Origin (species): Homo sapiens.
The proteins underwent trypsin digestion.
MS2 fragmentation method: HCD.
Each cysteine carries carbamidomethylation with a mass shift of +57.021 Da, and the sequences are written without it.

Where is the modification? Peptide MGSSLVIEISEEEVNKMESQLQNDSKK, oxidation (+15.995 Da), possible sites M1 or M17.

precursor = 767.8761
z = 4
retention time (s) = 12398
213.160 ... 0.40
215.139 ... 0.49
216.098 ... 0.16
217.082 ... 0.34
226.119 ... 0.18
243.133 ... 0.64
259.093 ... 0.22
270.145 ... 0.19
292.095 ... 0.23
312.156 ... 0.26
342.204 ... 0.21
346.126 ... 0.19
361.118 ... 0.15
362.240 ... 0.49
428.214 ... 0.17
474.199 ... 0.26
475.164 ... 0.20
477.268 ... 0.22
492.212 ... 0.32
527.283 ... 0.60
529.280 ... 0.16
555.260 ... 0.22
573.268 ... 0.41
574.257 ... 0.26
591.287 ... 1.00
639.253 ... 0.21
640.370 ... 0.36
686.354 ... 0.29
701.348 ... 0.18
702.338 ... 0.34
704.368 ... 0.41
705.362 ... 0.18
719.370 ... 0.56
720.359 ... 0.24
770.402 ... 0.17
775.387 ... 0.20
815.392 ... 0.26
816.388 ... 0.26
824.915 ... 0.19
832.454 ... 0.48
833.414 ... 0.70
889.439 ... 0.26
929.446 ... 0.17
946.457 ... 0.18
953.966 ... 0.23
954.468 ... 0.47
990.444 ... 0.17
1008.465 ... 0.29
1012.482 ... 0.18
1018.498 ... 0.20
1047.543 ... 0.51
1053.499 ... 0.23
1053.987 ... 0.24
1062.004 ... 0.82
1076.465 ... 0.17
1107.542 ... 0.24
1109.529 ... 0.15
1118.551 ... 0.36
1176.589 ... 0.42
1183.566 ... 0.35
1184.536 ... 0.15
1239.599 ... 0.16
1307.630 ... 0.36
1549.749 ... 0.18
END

A modification at M1 accounts for b(6) at 591.287, b(8) at 833.414 and y(18)²⁺ at 1062.004, whereas one at M17 does not. M1 is the site: M[+15.9949]GSSLVIEISEEEVNKMESQLQNDSKK.

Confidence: very strong
Fragment annotation:
* 591.287 = b(6)
* 1062.004 = y(18)²⁺
* 833.414 = b(8)
* 243.133 = internal IE
* 527.283 = b(6)-CH4SO
* 719.370 = y(6)
* 1047.543 = y(9)
* 215.139 = internal IE-CO
* 362.240 = y(3)
* 832.454 = y(7)
* 954.468 = y(16)²⁺ 13C
* 1176.589 = y(10)
* 573.268 = b(6)-H2O
* 704.368 = b(7)
* 213.160 = internal LV
* 1307.630 = y(11)
* 640.370 = b(7)-CH4SO
* 1118.551 = y(19)²⁺
* 702.338 = y(6)-NH3
* 217.082 = internal SE
* 492.212 = b(5)
* 686.354 = b(7)-H2O
* 474.199 = b(5)-H2O
* 815.392 = b(8)-H2O
* 889.439 = y(15)²⁺
* 292.095 = b(3)
* 953.966 = y(16)²⁺
* 1053.499 = y(18)-NH3²⁺
* 477.268 = y(4)
* 259.093 = internal EE
* 342.204 = internal VIE
* 775.387 = y(13)²⁺
* 1018.498 = y(17)²⁺
* 346.126 = internal SEE
* 824.915 = y(14)²⁺
* 1549.749 = y(13)
* 701.348 = y(6)-H2O
* 428.214 = b(5)-CH4SO
* 1239.599 = b(22)²⁺
* 216.098 = internal SQ
* 1109.529 = y(19)-H2O²⁺
* 361.118 = b(4)-H2O